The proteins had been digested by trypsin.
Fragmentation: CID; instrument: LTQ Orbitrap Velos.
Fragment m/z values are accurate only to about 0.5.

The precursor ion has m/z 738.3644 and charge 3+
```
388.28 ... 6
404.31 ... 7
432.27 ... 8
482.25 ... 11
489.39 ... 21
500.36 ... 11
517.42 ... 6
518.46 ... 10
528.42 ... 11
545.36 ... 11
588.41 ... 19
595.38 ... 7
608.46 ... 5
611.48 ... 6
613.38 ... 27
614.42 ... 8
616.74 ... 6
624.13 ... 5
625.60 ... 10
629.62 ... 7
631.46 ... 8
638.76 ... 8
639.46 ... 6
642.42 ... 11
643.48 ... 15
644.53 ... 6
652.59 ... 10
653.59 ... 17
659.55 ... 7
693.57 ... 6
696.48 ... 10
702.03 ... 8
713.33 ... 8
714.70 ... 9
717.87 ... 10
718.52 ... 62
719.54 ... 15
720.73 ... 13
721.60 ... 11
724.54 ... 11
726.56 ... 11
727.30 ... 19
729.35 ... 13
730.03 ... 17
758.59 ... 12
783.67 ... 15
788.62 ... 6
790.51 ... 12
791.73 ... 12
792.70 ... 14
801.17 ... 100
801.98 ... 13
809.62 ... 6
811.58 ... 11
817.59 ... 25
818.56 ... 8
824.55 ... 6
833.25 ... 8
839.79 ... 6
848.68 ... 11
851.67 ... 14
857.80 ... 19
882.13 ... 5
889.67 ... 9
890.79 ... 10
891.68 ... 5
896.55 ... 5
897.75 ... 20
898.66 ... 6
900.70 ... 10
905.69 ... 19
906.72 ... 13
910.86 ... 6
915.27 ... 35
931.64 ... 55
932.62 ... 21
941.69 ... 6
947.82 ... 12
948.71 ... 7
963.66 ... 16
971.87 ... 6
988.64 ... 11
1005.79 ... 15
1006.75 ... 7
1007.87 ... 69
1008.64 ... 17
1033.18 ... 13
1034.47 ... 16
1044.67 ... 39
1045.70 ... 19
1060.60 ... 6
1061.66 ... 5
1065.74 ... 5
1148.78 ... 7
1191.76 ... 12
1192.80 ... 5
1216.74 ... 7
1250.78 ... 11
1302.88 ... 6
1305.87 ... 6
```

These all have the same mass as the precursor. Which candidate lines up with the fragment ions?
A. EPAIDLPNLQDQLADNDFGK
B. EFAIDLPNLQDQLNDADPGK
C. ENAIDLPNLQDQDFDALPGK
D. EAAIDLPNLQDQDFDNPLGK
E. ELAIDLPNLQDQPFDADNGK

The answer is D. A count of matched b and y ions gives 5 for A, 2 for B, 0 for C, 17 for D and 1 for E.

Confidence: very strong, 99%
What each peak is:
* 801.17 = y(14)^2
* 915.27 = y(16)^2
* 613.38 = b(6)
* 905.69 = y(8)
* 857.80 = y(15)^2
* 643.48 = y(6)
* 1005.79 = b(18)^2
* 906.72 = y(8) isotope
* 790.51 = y(7)
* 528.42 = y(5)
* 482.25 = b(5)-18
* 500.36 = b(5)
* 900.70 = b(16)^2
* 614.42 = b(6) isotope
* 595.38 = b(6)-18
* 1148.78 = y(10)
* 971.87 = y(17)^2
* 824.55 = b(8)
* 644.53 = y(6) isotope
* 517.42 = y(9)^2
* 1065.74 = b(10)